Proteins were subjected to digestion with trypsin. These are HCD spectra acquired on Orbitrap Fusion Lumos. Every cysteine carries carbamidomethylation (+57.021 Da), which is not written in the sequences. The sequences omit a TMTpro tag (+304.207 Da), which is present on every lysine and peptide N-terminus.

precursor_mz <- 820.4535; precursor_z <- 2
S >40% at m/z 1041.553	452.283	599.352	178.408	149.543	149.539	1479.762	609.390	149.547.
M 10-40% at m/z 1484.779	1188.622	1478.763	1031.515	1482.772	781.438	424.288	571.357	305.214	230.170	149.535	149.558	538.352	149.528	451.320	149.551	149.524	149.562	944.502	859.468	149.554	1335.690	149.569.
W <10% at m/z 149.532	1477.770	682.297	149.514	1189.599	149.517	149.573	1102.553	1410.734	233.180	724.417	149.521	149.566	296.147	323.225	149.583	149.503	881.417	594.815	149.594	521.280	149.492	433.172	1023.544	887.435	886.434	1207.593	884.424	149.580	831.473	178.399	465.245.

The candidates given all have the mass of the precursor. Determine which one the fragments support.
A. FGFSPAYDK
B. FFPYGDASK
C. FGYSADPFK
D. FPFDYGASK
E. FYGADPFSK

Final answer: B, FFPYGDASK.

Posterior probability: 99%
Matched peaks:
451.320,y1
538.352,y2
609.390,y3
724.417,y4
781.438,y5
944.502,y6
1041.553,y7
521.280,y7^2+
1188.622,y8
594.815,y8^2+
452.283,b1
599.352,b2
859.468,b4
1031.515,b6
1102.553,b7
1023.544,y7-18
424.288,a1
571.357,a2
831.473,a4
433.172,int. PYGD
305.214,whole tag